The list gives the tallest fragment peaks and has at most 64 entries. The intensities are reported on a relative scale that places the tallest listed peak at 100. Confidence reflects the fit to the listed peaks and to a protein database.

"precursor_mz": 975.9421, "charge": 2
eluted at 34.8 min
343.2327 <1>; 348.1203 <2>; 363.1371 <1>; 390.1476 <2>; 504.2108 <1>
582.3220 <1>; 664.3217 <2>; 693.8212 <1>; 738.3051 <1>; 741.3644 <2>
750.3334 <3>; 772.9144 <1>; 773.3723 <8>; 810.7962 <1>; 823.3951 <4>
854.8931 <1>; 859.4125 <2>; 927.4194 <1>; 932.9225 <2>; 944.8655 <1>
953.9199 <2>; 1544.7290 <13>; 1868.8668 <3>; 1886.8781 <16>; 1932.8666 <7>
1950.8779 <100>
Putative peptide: SM[Oxidation]ATPYAEEYKEQLM[Oxidation]K [90%]
Modifications: oxidation on M2 and oxidation on M15
Molecular formula: C84H131N19O30S2
Theoretical neutral mass: 1949.8751 Da
Mass error: -2.8 ppm
Intensity explained: 68%
Bonds covered: 5 of 15
Observed mass: 1949.870 Da
What each peak is:
343.2327 <1> <y3-64>; 348.1203 <2> <none>; 363.1371 <1> <none>; 390.1476 <2> <none>; 504.2108 <1> <b5>
582.3220 <1> <none>; 664.3217 <2> <y5>; 693.8212 <1> <none>; 738.3051 <1> <b7>; 741.3644 <2> <none>
750.3334 <3> <none>; 772.9144 <1> <none>; 773.3723 <8> <none>; 810.7962 <1> <none>; 823.3951 <4> <y13(2+)>
854.8931 <1> <none>; 859.4125 <2> <none>; 927.4194 <1> <none>; 932.9225 <2> <none>; 944.8655 <1> <none>
953.9199 <2> <none>; 1544.7290 <13> <y12>; 1868.8668 <3> <none>; 1886.8781 <16> <none>; 1932.8666 <7> <none>
1950.8779 <100> <parent>

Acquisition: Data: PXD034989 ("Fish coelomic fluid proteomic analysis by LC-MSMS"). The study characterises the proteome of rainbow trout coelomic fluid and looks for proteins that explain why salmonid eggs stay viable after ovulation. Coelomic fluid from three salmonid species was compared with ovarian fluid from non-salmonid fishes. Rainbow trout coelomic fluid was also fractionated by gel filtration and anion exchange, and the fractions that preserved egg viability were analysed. The enzyme used for digestion was trypsin. The mass spectrometer used for acquisition was timsTOF Pro.